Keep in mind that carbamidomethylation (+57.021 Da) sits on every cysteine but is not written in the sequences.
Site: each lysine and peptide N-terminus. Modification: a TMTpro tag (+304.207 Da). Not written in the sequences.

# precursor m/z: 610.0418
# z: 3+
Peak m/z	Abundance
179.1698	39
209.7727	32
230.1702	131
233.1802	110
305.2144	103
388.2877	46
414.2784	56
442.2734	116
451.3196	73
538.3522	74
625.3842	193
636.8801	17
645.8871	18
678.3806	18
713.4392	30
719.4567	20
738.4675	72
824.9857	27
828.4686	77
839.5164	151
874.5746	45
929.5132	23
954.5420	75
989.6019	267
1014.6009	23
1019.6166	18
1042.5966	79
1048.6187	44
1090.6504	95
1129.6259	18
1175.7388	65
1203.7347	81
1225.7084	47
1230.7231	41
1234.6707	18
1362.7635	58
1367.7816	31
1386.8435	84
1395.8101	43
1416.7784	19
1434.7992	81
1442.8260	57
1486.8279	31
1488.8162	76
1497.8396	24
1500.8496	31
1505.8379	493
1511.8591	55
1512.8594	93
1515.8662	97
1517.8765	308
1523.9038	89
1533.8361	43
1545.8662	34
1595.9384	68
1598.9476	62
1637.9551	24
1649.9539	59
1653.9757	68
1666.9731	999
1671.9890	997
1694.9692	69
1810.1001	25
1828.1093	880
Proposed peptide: HKDTISSK
Estimated confidence: confident
Mass error: -0.0 ppm | Cleavages seen: 7 of 7 | Source protein: Serum albumin-like (LOC103061417, A0A9F2RDU7) | Observed mass: 1827.104 Da
Explained peaks: 1828.1093 [prec]; 989.6019 [b3]; 625.3842 [y3]; 839.5164 [y5]; 442.2734 [b1]; 305.2144 [whole tag]; 1090.6504 [b4]; 1386.8435 [y7]; 1203.7347 [b5]; 954.5420 [y6]; 538.3522 [y2]; 451.3196 [y1]; 738.4675 [y4]; 1175.7388 [a5]; 414.2784 [a1]; 874.5746 [b2]; 645.8871 [b6²⁺]; 636.8801 [b6-H2O²⁺]

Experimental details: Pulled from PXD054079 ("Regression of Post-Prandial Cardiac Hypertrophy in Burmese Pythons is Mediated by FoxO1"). Taxon: Python bivittatus. Sample conditions: material: heart ventricle tissue; mixed: pooled feeding timepoints (TMT multiplex). The digestion used trypsin. Tandem mass spectra were obtained on Q Exactive HF-X. Fragment m/z values are singly charged equivalents where a charge could be assigned, and as recorded otherwise.